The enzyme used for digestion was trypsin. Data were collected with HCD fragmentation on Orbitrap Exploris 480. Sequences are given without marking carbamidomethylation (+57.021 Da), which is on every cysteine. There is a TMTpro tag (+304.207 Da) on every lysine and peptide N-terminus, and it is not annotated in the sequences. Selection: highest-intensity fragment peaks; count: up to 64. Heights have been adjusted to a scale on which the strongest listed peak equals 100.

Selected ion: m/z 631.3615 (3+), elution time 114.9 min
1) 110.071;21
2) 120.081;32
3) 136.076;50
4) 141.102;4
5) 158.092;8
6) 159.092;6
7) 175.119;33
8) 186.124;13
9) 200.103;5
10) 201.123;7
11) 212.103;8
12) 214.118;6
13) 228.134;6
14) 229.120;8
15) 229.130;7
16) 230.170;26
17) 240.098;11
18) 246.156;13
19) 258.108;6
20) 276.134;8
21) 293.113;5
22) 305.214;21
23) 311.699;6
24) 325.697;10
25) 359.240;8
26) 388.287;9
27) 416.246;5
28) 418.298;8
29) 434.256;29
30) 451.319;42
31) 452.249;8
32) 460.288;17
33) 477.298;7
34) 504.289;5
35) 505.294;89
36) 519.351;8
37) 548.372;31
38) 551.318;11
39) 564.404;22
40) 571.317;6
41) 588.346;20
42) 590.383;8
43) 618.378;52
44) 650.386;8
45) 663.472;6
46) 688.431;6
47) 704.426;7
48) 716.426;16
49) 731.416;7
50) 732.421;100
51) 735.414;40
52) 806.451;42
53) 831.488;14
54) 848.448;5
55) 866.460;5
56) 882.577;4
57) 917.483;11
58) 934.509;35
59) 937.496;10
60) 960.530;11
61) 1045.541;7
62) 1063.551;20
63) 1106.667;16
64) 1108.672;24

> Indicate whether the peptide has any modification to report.
Modified: yes (oxidation on M1).

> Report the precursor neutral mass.
1891.063 Da [(m/z − 1.00728) × 3].

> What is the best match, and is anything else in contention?
#1 M[Oxidation]VVESAYEVIK (very strong)

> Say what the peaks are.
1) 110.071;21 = unassigned
2) 120.081;32 = unassigned
3) 136.076;50 = immonium Y
4) 141.102;4 = unassigned
5) 158.092;8 = unassigned
6) 159.092;6 = unassigned
7) 175.119;33 = unassigned
8) 186.124;13 = unassigned
9) 200.103;5 = unassigned
10) 201.123;7 = unassigned
11) 212.103;8 = unassigned
12) 214.118;6 = unassigned
13) 228.134;6 = unassigned
14) 229.120;8 = unassigned
15) 229.130;7 = unassigned
16) 230.170;26 = unassigned
17) 240.098;11 = unassigned
18) 246.156;13 = unassigned
19) 258.108;6 = unassigned
20) 276.134;8 = unassigned
21) 293.113;5 = unassigned
22) 305.214;21 = intact tag
23) 311.699;6 = unassigned
24) 325.697;10 = unassigned
25) 359.240;8 = unassigned
26) 388.287;9 = unassigned
27) 416.246;5 = unassigned
28) 418.298;8 = unassigned
29) 434.256;29 = unassigned
30) 451.319;42 = y1
31) 452.249;8 = b1
32) 460.288;17 = unassigned
33) 477.298;7 = unassigned
34) 504.289;5 = unassigned
35) 505.294;89 = y6-NH3(2+)
36) 519.351;8 = unassigned
37) 548.372;31 = unassigned
38) 551.318;11 = b2
39) 564.404;22 = y2
40) 571.317;6 = unassigned
41) 588.346;20 = unassigned
42) 590.383;8 = unassigned
43) 618.378;52 = unassigned
44) 650.386;8 = b3
45) 663.472;6 = y3
46) 688.431;6 = unassigned
47) 704.426;7 = unassigned
48) 716.426;16 = unassigned
49) 731.416;7 = unassigned
50) 732.421;100 = unassigned
51) 735.414;40 = unassigned
52) 806.451;42 = unassigned
53) 831.488;14 = unassigned
54) 848.448;5 = b5-H2O
55) 866.460;5 = b5
56) 882.577;4 = unassigned
57) 917.483;11 = unassigned
58) 934.509;35 = unassigned
59) 937.496;10 = b6
60) 960.530;11 = unassigned
61) 1045.541;7 = unassigned
62) 1063.551;20 = unassigned
63) 1106.667;16 = unassigned
64) 1108.672;24 = unassigned
Probable second peptide in the scan: EAINVEQAFQTIAR [z=3] - 175.119 is y1, 246.156 is y2, 359.240 is y3, 460.288 is y4, 588.346 is y5, 618.378 is b3, 732.421 is b4, 735.414 is y6, 806.451 is y7, 831.488 is b5, 934.509 is y8, 960.530 is b6, 1063.551 is y9